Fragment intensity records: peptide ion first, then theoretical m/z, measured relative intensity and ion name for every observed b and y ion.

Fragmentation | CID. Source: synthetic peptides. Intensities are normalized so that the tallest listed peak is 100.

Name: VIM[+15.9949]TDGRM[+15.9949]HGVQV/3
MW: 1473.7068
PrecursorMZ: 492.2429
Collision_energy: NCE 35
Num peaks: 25
213.160 6 b2
246.145 1 y2
270.150 1 y5(2+)
343.668 1 y6(2+)
345.213 1 y3
360.195 3 b3
402.235 1 y4
421.719 1 y7(2+)
450.229 13 y8(2+)
468.717 1 b8(2+)
507.743 1 y9(2+)
537.247 1 b9(2+)
539.294 1 y5
558.267 14 y10(2+)
565.758 1 b10(2+)
576.270 3 b5
615.292 9 b11(2+)
631.784 100 y11(2+)
679.321 30 b12(2+)
688.326 15 y12(2+)
789.392 1 b7
842.430 1 y7
899.452 1 y8
936.428 1 b8
1014.479 1 y9

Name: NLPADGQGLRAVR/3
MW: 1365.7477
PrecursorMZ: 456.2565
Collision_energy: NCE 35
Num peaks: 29
137.597 1 y2(2+)
173.116 1 y3(2+)
175.119 1 y1
228.134 100 b2
251.166 1 y4(2+)
274.187 1 y2
325.187 4 b3
336.219 2 y6(2+)
345.224 1 y3
396.224 1 b4
400.248 1 y7(2+)
428.759 10 y8(2+)
486.273 4 y9(2+)
501.326 1 y4
511.251 2 b5
511.773 2 b10(2+)
521.791 7 y10(2+)
547.291 1 b11(2+)
614.410 1 y5
626.860 3 y12(2+)
671.431 1 y6
696.331 1 b7
753.353 1 b8
799.490 1 y7
866.437 1 b9
971.538 1 y9
1022.538 1 b10
1042.575 1 y10
1093.575 1 b11

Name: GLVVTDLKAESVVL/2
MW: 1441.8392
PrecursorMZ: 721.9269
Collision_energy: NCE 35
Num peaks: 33
231.170 8 y2
270.181 2 b3
330.239 1 y3
369.250 4 b4
373.226 1 y7(2+)
417.271 8 y4
449.274 1 b9(2+)
470.297 3 b5
487.282 1 y9(2+)
513.795 1 b10(2+)
546.313 1 y5
557.311 10 b11(2+)
585.324 3 b6
587.340 1 y11(2+)
606.845 59 b12(2+)
617.350 3 y6
636.874 1 y12(2+)
656.380 100 b13(2+)
693.416 1 y13(2+)
698.408 9 b7
745.445 5 y7
826.503 5 b8
858.529 2 y8
897.540 3 b9
973.556 7 y9
1026.583 28 b10
1074.604 5 y10
1113.615 6 b11
1173.672 2 y11
1212.683 42 b12
1272.741 1 y12
1311.752 1 b13
1385.825 1 y13

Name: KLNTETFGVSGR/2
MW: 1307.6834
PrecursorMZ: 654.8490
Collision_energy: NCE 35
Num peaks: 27
232.140 2 y2
242.186 6 b2
319.172 20 y3
344.187 1 b6(2+)
356.229 5 b3
362.193 1 y7(2+)
418.241 6 y4
446.232 1 b8(2+)
457.277 3 b4
475.262 32 y5
477.238 1 y9(2+)
534.259 1 y10(2+)
539.282 1 b10(2+)
586.320 11 b5
590.801 3 y11(2+)
622.331 33 y6
687.367 5 b6
723.378 78 y7
834.436 15 b7
852.421 43 y8
891.457 2 b8
953.469 48 y9
990.525 15 b9
1067.512 100 y10
1077.557 3 b10
1134.579 2 b11
1180.596 61 y11